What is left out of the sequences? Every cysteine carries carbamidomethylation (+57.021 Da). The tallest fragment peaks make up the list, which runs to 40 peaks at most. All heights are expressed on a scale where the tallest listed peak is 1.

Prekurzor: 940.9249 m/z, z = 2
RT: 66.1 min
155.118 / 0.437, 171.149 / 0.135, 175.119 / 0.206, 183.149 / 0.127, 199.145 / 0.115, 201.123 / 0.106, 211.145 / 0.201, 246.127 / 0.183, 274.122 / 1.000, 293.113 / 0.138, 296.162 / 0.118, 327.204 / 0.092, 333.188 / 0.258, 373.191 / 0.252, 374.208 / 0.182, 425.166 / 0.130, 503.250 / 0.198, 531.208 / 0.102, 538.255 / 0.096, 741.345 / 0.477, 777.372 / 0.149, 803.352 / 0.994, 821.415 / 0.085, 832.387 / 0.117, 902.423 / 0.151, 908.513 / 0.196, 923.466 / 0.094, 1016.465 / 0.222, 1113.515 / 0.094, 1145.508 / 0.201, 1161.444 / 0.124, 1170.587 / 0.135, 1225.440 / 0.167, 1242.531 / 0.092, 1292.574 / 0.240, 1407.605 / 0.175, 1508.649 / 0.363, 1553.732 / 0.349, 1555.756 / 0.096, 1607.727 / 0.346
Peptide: (carb)-VMVTDFENVPEEDGTR
Est. probability: 80%
Other contenders: -
Observed mass: 1879.835 Da
Interpreted peaks:
mz,ion
175.119,y1
333.188,y3
803.352,y7
902.423,y8
1016.465,y9
1145.508,y10
1292.574,y11
1407.605,y12
1508.649,y13
1607.727,y14
274.122,b2
373.191,b3
246.127,a2
201.123,int VT

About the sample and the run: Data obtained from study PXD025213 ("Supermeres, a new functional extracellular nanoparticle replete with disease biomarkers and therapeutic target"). The sample originates from Homo sapiens. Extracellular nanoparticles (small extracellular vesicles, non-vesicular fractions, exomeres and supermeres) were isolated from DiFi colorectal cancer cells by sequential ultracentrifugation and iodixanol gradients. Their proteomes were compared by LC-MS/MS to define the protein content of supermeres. Enzyme used for proteolysis: trypsin. The spectra come from Q Exactive Plus, and fragmentation was by HCD.